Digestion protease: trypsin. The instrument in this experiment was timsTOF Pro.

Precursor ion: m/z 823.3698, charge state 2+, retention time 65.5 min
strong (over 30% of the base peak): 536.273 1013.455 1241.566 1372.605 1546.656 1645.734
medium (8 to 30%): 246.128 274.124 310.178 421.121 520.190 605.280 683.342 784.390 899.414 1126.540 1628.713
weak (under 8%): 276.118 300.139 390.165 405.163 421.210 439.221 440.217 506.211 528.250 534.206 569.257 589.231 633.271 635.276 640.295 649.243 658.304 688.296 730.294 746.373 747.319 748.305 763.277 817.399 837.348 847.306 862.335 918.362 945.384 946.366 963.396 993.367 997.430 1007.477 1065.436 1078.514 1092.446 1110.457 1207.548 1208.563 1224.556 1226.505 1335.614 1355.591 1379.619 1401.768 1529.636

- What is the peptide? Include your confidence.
  #1 VC(+71.04)MDLNDTFPEYK | 99%

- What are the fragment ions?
  246.128 -> a2, 274.124 -> b2, 310.178 -> y2, 390.165 -> int. PEY, 405.163 -> b3, 421.121 -> int. C(+71.04)MD, 421.210 -> y3-H2O, 439.221 -> y3, 520.190 -> b4, 534.206 -> int. C(+71.04)MDL, 536.273 -> y4, 605.280 -> a5, 633.271 -> b5, 683.342 -> y5, 730.294 -> b6-NH3, 747.319 -> b6, 784.390 -> y6, 862.335 -> b7, 899.414 -> y7, 945.384 -> b8-H2O, 946.366 -> b8-NH3, 963.396 -> b8, 1013.455 -> y8, 1092.446 -> b9-H2O, 1110.457 -> b9, 1126.540 -> y9, 1224.556 -> y10-NH3, 1241.566 -> y10, 1355.591 -> y11-NH3, 1372.605 -> y11, 1529.636 -> y12-NH3, 1546.656 -> y12, 1645.734 -> p

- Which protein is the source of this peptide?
  Guanine deaminase (GDA, Q9Y2T3), residues 169 to 181.

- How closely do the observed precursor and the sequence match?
  +5.3 ppm, based on a calculated m/z of 823.3655.

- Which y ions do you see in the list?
  y2, y3, y4, y5, y6, y7, y8, y9, y10, y11 and y12.